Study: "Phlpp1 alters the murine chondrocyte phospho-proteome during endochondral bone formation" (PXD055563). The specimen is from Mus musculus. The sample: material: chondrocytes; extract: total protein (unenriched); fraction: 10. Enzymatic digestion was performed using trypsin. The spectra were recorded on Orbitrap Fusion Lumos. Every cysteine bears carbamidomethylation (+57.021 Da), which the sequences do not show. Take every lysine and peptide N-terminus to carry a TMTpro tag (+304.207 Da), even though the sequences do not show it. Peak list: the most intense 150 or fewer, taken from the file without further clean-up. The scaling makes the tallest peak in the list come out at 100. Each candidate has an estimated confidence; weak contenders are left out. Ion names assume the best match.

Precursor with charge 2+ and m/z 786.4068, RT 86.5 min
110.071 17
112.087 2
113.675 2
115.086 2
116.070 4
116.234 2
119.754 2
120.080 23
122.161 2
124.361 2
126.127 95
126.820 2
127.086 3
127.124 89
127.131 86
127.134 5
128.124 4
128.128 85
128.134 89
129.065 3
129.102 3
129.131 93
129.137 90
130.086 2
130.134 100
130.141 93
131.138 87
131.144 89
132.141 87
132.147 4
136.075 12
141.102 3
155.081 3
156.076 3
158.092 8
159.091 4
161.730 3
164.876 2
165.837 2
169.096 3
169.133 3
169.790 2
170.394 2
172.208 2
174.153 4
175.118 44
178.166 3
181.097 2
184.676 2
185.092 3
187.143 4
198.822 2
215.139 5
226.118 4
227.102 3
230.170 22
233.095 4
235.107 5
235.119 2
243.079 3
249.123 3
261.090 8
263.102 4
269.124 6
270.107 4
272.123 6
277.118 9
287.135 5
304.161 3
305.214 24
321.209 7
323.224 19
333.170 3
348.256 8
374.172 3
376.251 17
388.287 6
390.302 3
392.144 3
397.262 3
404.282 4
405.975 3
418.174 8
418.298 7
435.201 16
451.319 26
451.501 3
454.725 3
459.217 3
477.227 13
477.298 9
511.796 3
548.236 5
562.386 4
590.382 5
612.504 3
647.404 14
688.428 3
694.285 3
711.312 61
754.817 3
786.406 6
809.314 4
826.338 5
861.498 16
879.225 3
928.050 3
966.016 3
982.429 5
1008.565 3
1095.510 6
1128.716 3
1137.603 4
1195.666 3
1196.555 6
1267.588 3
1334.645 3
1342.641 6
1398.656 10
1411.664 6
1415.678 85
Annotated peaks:
  175.118 y(1)
  304.161 y(2)
  435.201 y(3)
  711.312 y(5)
  826.338 y(6)
  982.429 y(8)
  1095.510 y(9)
  1196.555 y(10)
  376.251 b(1)
  477.298 b(2)
  590.382 b(3)
  647.404 b(4)
  861.498 b(6)
  1008.565 b(7)
  1137.603 b(8)
  158.092 y(1)-NH3
  287.135 y(2)-NH3
  418.174 y(3)-NH3
  694.285 y(5)-NH3
  809.314 y(6)-NH3
  348.256 a(1)
  562.386 a(3)
  786.406 p 2+
  272.123 internal GVD
  392.144 internal DFE
  112.087 imm R-NH3
  120.080 imm F
  305.214 intact tag
  126.127 tag reporter
  127.124 tag reporter
  127.131 tag reporter
  127.134 tag reporter
  128.124 tag reporter
  128.128 tag reporter
  128.134 tag reporter
  129.131 tag reporter
  129.137 tag reporter
  130.134 tag reporter
  130.141 tag reporter
  131.138 tag reporter
  131.144 tag reporter
  132.141 tag reporter
  132.147 tag reporter
Candidate peptides:
  ATIGVDFEMER - 0.99
Formula: C62[13C]7H111N15[15N]2O22S
Calculated mass: 1570.7986 Da
Matched intensity: 76%
Cleavages seen: 10 of 10
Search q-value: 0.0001
Observed mass: 1570.799 Da
Order taken from the database: none